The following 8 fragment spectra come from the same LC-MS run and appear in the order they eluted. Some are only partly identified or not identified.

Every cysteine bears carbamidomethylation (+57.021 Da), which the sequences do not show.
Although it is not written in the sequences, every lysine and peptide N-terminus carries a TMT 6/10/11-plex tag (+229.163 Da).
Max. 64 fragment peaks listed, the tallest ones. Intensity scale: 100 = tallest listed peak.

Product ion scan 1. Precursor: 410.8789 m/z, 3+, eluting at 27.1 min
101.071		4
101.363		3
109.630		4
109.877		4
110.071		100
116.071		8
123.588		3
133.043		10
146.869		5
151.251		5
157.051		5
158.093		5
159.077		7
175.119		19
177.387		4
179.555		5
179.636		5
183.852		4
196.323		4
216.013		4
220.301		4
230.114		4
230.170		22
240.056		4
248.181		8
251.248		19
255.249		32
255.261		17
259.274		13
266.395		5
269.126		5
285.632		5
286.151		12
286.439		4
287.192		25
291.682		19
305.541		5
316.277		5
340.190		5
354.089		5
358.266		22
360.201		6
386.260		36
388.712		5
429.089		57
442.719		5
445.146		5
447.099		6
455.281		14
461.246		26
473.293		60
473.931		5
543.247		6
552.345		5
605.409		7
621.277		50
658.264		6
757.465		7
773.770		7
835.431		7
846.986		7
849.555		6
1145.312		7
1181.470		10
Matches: {"GVSHCGTQR": "strong"}
Explained intensity: 52%; Protein: Iron-responsive element-binding protein 2 (A0A3Q2FRN0); Residues: 181-189; Taxon: Cyprinodon variegatus; Neutral mass: 1229.615 Da
Matched peaks:
101.071 immonium Q
110.071 immonium H
133.043 immonium C(cam)
158.093 y1-NH3
159.077 internal-GT
175.119 y1
230.114 internal-TQ
230.170 cleaved tag
286.151 y2-NH3
287.192 b1
358.266 a2
386.260 b2
455.281 b3-H2O
461.246 y4
473.293 b3
621.277 y5

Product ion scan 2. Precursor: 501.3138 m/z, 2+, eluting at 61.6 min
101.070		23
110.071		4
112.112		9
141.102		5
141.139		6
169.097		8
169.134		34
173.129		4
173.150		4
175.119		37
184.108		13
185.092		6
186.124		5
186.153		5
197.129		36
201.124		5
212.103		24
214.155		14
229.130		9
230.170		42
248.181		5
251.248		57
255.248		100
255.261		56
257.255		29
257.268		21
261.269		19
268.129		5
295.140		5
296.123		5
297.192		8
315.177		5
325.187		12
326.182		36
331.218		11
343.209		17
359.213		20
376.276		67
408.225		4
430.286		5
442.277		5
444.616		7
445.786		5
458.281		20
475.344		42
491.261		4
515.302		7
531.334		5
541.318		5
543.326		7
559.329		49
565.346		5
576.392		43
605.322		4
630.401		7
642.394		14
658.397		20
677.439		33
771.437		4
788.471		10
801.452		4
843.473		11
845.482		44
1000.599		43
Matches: unknown
Neutral mass: 1000.613 Da

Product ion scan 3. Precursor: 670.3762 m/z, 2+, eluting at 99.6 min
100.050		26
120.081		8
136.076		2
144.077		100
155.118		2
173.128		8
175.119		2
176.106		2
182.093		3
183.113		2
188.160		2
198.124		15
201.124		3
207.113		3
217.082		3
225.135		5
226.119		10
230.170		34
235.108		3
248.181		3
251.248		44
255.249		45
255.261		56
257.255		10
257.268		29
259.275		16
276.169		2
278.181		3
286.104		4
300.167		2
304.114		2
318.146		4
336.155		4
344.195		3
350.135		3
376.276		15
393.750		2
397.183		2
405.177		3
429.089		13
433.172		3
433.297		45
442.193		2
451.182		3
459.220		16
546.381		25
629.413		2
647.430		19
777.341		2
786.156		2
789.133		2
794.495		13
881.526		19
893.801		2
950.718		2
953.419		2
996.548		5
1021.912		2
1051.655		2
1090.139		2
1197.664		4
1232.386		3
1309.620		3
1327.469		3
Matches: unassigned
Neutral mass: 1338.738 Da

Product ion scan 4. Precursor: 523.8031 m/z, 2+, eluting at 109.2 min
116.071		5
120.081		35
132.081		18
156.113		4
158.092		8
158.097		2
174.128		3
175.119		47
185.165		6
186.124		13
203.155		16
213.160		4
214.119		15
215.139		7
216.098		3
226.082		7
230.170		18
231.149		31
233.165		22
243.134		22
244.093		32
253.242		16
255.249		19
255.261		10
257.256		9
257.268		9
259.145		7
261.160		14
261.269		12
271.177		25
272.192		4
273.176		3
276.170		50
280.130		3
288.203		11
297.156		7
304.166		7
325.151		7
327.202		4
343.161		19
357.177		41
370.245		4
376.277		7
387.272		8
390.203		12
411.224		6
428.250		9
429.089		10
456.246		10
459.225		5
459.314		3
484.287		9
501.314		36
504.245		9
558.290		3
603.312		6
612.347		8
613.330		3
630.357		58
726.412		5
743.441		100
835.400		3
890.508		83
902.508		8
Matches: unidentified
Neutral mass: 1045.592 Da

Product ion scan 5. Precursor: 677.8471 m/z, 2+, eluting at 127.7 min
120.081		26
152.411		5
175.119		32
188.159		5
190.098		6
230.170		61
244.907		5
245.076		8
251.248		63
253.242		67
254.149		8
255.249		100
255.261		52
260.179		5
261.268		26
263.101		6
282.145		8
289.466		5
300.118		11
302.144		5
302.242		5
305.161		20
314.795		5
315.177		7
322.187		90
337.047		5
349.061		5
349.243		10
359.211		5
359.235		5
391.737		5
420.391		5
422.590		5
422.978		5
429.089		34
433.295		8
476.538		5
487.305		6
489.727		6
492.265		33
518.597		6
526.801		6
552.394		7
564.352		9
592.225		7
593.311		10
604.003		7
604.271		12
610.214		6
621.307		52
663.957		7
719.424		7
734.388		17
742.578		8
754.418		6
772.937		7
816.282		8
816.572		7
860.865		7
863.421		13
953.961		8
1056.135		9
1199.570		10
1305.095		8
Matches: {"FDEIPSDFR": "strong"}
Explained intensity: 39%; Protein: Elongation factor G, mitochondrial (GFM1, A0A3Q2DSL0); Residues: 233-241; Taxon: Cyprinodon variegatus; Neutral mass: 1353.680 Da
Matched peaks:
120.081 immonium F
175.119 y1
230.170 cleaved tag
300.118 internal-PSD
302.144 y5-H2O++
305.161 y2-NH3
322.187 y2
349.243 a1
489.727 y8++
492.265 b2
593.311 a3
604.271 y5-NH3
621.307 b3
734.388 b4
863.421 y7

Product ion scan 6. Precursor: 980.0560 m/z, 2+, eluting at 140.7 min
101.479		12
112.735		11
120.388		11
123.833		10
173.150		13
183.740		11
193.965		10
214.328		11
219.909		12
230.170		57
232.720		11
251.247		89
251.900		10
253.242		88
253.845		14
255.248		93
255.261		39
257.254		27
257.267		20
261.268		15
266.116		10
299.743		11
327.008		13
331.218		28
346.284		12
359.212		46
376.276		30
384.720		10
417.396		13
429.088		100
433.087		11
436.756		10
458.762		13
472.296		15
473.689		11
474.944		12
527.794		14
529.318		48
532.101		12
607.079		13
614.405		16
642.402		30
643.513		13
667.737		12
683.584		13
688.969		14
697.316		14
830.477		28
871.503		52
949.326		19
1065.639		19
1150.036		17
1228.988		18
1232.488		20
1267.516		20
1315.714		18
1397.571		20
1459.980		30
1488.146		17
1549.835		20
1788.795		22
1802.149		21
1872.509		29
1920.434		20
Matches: {"ELGISTPEELGLDK": "very weak", "ELGISTPEELGIDK": "very weak"}
The sequence fits with Ile and with Leu.
Neutral mass: 1958.097 Da
Matched peaks, taking the likeliest candidate:
230.170 cleaved tag
331.218 a1
359.212 b1
376.276 y1
472.296 b2
529.318 b3
614.405 a4
642.402 b4
830.477 b6

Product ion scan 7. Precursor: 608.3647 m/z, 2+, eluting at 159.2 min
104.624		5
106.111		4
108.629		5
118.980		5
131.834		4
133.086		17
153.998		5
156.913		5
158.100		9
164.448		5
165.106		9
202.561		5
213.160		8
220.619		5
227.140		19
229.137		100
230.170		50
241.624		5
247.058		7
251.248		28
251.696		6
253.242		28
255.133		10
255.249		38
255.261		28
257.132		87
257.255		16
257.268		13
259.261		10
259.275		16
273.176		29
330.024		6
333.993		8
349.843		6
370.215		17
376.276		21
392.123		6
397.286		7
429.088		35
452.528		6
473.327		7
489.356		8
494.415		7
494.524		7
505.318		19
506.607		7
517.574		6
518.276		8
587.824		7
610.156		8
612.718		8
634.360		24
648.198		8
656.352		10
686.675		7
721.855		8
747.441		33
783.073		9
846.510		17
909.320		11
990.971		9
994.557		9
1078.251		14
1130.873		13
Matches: unknown
Neutral mass: 1214.715 Da

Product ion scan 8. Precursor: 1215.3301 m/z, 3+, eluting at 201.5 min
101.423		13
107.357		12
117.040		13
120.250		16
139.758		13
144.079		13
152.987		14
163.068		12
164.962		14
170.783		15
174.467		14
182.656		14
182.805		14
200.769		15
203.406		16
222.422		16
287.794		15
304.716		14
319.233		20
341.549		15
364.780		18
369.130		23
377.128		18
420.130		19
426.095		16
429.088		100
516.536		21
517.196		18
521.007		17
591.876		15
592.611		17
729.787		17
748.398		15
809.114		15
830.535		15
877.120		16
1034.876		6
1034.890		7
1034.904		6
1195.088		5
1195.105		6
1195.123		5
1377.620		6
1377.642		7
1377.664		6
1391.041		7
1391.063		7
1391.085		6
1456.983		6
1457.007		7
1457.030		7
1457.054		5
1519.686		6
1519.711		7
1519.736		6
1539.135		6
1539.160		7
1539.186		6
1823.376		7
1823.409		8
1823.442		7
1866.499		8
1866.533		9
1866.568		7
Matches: no confident match
Neutral mass: 3642.968 Da

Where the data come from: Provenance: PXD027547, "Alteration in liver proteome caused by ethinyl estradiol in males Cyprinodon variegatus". Sample organism: Cyprinodon variegatus. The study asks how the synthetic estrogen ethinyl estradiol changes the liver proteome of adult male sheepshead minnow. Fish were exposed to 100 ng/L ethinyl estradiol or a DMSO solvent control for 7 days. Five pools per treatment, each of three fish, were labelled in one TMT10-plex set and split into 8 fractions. Sample details: run type: fraction series; material: liver; sex: male; TMT mix: 5 ethinyl estradiol 100 ng/L pools and 5 solvent control (DMSO) pools; time: 7 days exposure. enzyme=trypsin. Data were collected on LTQ Orbitrap Elite.